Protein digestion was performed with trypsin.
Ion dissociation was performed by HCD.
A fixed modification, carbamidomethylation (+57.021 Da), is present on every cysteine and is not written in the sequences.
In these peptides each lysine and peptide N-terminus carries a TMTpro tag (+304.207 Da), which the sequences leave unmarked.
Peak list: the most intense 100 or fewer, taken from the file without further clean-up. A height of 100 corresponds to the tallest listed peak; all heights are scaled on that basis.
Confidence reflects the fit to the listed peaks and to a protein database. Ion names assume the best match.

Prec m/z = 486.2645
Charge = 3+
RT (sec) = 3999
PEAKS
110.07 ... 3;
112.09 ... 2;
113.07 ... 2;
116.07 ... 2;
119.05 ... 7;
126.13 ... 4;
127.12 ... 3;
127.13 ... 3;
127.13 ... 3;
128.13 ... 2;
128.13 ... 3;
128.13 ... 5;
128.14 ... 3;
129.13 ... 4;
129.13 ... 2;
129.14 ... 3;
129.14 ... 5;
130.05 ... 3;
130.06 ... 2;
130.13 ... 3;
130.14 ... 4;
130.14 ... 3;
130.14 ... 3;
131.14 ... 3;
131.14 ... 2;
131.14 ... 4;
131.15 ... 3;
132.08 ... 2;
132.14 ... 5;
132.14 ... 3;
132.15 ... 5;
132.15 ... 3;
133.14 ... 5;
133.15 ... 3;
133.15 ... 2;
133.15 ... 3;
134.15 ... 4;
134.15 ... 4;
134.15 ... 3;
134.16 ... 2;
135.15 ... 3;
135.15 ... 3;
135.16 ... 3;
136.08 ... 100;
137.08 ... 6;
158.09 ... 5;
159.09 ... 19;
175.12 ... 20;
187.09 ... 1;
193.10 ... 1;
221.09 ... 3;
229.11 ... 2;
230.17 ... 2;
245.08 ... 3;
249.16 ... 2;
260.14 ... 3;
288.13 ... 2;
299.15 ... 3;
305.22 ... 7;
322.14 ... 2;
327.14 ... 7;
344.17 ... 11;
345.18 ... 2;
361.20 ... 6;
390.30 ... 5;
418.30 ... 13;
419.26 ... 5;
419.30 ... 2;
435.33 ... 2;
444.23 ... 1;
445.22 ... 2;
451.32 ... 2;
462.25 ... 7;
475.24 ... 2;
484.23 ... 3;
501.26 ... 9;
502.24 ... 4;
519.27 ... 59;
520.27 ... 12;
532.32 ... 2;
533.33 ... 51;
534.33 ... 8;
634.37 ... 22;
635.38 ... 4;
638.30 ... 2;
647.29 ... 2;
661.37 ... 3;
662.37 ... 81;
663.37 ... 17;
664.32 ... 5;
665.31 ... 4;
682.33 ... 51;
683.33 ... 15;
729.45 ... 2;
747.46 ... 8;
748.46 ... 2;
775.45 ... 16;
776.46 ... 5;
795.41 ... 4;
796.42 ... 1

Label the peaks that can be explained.
175.12: y1 | 361.20: y2 | 462.25: y3 | 519.27: y4 | 260.14: y4 2+ | 682.33: y5 | 795.41: y6 | 418.30: b1 | 533.33: b2 | 662.37: b3 | 775.45: b4 | 158.09: y1-NH3 | 344.17: y2-NH3 | 444.23: y3-H2O | 445.22: y3-NH3 | 501.26: y4-H2O | 502.24: y4-NH3 | 664.32: y5-H2O | 665.31: y5-NH3 | 390.30: a1 | 634.37: a3 | 747.46: a4 | 193.10: internal YG-CO | 221.09: internal YG | 245.08: internal DE | 288.13: internal TW | 322.14: internal YGT | 112.09: imm(R-NH3) | 136.08: imm(Y) | 159.09: imm(W) | 305.22: cleaved tag | 126.13: tag reporter | 127.12: tag reporter | 127.13: tag reporter | 127.13: tag reporter | 128.13: tag reporter | 128.13: tag reporter | 128.13: tag reporter | 128.14: tag reporter | 129.13: tag reporter | 129.13: tag reporter | 129.14: tag reporter | 129.14: tag reporter | 130.13: tag reporter | 130.14: tag reporter | 130.14: tag reporter | 130.14: tag reporter | 131.14: tag reporter | 131.14: tag reporter | 131.14: tag reporter | 131.15: tag reporter | 132.14: tag reporter | 132.14: tag reporter | 132.15: tag reporter | 132.15: tag reporter | 133.14: tag reporter | 133.15: tag reporter | 133.15: tag reporter | 133.15: tag reporter | 134.15: tag reporter | 134.15: tag reporter | 134.15: tag reporter | 134.16: tag reporter | 135.15: tag reporter | 135.15: tag reporter | 135.16: tag reporter | 137.08: imm(Y) isotope | 345.18: y2-NH3 isotope | 419.30: b1 isotope | 520.27: y4 isotope | 534.33: b2 isotope | 635.38: a3 isotope | 663.37: b3 isotope | 683.33: y5 isotope | 748.46: a4 isotope | 776.46: b4 isotope | 796.42: y6 isotope

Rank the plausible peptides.
1) LDELYGTWR 99%

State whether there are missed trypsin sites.
Zero missed sites.

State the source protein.
Large ribosomal subunit protein uL4 (RPL4, P36578), residues 260 to 268.